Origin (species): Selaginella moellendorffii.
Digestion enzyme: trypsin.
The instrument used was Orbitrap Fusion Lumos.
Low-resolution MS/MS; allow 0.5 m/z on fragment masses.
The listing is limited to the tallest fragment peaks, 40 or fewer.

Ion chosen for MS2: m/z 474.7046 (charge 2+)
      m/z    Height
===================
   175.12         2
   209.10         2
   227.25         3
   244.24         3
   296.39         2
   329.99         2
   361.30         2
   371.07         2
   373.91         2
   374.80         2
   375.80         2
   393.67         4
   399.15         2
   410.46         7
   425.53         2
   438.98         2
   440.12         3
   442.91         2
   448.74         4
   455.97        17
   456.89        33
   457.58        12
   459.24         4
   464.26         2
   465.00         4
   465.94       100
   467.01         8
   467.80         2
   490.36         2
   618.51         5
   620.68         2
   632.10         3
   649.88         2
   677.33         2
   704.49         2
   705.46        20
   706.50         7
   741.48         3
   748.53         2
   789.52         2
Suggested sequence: DQSQEDAR [confident]
PTMs: none
Formula: C35H57N13O18
Bond coverage: 4 of 7
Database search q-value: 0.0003
Stretches of unproven order: D1-Q2, D6-R8
Peak annotations: 227.25 b2-NH3, 244.24 b2, 361.30 y3, 459.24 b4, 465.94 precursor-H2O++, 618.51 y5, 705.46 y6, 706.50 y6 M+1